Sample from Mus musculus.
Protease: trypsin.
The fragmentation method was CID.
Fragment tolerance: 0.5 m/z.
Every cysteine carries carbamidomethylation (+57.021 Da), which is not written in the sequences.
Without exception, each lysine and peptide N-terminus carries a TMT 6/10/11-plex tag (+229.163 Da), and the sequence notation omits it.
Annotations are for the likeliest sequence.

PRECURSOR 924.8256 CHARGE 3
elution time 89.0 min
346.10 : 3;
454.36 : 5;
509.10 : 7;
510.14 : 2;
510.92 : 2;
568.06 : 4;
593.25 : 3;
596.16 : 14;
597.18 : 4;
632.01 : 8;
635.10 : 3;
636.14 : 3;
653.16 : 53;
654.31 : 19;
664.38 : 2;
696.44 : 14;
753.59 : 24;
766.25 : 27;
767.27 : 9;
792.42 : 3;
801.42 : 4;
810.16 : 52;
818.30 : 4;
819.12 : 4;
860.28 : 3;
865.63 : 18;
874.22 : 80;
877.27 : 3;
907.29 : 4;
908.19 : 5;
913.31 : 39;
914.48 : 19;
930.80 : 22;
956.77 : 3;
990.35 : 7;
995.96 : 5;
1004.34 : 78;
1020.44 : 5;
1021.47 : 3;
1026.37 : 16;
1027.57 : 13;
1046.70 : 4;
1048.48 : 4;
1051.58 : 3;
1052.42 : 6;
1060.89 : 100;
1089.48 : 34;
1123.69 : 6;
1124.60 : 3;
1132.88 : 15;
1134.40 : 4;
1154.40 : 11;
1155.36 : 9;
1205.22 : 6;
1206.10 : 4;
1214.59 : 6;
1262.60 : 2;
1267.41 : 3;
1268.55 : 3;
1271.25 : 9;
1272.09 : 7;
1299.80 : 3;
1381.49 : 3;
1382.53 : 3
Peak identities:
mz,ion
346.10,y3
509.10,y4
596.16,y5
653.16,y6
766.25,y7
913.31,y8
1026.37,y9
1154.40,y10
593.25,b3
664.38,b4
792.42,b5
907.29,b6
1020.44,b7
1134.40,b8
1262.60,b9
632.01,b9(2+)
696.44,b10(2+)
753.59,b11(2+)
810.16,b12(2+)
874.22,b13(2+)
930.80,b14(2+)
1004.34,b15(2+)
1060.89,b16(2+)
1089.48,b17(2+)
1132.88,b18(2+)
1271.25,b20(2+)
1299.80,b21(2+)
635.10,y6-H2O
510.14,y4 isotope
597.18,y5 isotope
654.31,y6 isotope
767.27,y7 isotope
914.48,y8 isotope
1021.47,b7 isotope
1027.57,y9 isotope
1155.36,y10 isotope
Peptide: LHIAQDINQENLQLFLGSYNGR
Probability correct: 99%
Modifications: only the fixed ones | Chemical formula: C120[13C]4H195N34[15N]O37 | Calculated mass: 2771.4558 Da | Error: -0.3 ppm | Share of listed intensity explained: 85% | Cleavages seen: 19 of 21 | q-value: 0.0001 | Measured neutral mass: 2771.455 Da